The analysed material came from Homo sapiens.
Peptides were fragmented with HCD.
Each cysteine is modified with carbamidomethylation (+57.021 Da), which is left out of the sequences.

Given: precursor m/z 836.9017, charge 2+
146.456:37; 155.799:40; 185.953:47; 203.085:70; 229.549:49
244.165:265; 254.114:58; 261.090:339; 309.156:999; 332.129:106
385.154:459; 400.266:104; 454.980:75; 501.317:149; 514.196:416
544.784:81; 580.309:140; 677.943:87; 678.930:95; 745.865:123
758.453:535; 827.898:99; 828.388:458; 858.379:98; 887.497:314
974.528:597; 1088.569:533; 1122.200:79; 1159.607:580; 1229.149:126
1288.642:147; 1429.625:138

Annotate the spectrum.
244.165 (y2 +PK) | 400.266 (y3 +R) | 501.317 (y4 +T) | 758.453 (y7 +GSL) | 887.497 (y8 +E) | 974.528 (y9 +S) | 1088.569 (y10 +N) | 544.784 (y10(2+)) | 1159.607 (y11 +A) | 580.309 (y11(2+)) | 1288.642 (y12 +E) | 745.865 (y14(2+) +AM) | 254.114 (b3 +(pyro)-QAA) | 385.154 (b4 +M) | 514.196 (b5 +E) | 1429.625 (b14) | 827.898 (parent-H2O(2+)) | 828.388 (parent-NH3(2+)) | 203.085 (internal AM) | 261.090 (internal ME) | 332.129 (internal AME)

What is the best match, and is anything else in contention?
  (pyro)-QAAMEANSEGSLTRPK: 0.99

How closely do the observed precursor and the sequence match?
With a calculated m/z of 836.9016, the error comes to +0.1 ppm.

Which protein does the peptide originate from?
Complexin-1 (CPLX1, O14810), residues 83 to 98.

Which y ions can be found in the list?
y2, y3, y4, y7, y8, y9, y10, y11, y12 and y14.